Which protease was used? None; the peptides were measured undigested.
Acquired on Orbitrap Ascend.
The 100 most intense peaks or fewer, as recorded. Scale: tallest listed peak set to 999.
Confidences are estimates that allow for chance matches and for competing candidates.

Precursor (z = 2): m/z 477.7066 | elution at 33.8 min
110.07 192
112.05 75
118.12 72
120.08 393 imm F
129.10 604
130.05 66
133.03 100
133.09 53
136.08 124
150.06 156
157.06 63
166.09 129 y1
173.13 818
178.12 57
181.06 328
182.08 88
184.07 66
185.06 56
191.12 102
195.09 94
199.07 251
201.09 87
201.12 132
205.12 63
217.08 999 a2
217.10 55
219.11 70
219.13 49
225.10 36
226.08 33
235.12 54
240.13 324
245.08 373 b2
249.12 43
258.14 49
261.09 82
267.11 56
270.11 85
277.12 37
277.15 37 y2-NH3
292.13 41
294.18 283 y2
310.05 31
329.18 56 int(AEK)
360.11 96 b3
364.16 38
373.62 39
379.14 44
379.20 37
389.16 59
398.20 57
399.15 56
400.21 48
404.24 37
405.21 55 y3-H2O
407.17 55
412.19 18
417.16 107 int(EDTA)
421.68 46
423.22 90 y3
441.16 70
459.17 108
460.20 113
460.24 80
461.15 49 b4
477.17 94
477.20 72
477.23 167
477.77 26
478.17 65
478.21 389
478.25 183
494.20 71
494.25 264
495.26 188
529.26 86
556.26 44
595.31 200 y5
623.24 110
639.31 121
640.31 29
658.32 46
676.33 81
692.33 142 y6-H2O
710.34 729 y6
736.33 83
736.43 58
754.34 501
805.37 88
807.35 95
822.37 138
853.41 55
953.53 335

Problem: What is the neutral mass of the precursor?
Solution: Computed: 953.399 Da. Method: (m/z − 1.00728) × 2.

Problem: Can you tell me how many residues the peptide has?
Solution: 8 residues.

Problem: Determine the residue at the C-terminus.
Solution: That is phenylalanine (F).

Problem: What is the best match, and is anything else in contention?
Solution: DEDTAEKF
Confidence in the match: 0.99